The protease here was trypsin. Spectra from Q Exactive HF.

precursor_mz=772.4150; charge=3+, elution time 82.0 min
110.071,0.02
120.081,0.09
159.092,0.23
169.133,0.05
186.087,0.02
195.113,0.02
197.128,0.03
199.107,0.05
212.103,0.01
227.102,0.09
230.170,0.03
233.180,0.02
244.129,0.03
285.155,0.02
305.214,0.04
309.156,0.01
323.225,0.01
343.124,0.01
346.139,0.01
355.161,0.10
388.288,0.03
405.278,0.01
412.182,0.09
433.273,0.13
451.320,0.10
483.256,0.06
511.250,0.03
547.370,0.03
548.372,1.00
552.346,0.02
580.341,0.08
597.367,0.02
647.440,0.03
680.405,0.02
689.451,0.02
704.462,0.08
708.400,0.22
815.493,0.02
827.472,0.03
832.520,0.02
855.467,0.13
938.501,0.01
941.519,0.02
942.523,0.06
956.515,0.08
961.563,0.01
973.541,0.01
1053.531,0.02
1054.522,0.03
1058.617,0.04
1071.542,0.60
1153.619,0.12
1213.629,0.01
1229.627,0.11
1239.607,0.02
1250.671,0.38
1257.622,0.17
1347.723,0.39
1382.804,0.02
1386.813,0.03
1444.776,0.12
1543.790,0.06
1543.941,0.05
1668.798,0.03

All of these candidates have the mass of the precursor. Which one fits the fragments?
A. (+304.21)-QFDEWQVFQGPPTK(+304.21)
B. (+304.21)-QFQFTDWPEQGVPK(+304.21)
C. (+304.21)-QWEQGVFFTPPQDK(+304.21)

Answer: B
b and y ions matched to peaks: 3 for A, 15 for B and 2 for C.

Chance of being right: 99%
Labelled peaks: 548.372 y2, 1071.542 b6, 159.092 immonium W, 708.400 b3, 1257.622 b7, 855.467 b4, 433.273 b1, 1229.627 a7, 451.320 y1, 355.161 internal PEQ, 412.182 internal PEQG, 227.102 internal PE, 120.081 immonium F, 580.341 b2, 956.515 b5, 704.462 y4, 199.107 internal PE-CO, 169.133 internal VP-CO, 1058.617 y7, 305.214 whole tag, 197.128 internal VP, 827.472 a4, 1668.798 b11, 511.250 internal PEQGV, 647.440 y3, 1054.522 b6-NH3, 285.155 internal QGV, 815.493 y5-NH3, 186.087 internal QG, 680.405 a3, 1053.531 b6-H2O, 832.520 y5, 552.346 a2, 1239.607 b7-H2O, 961.563 y6, 938.501 b5-H2O, 405.278 a1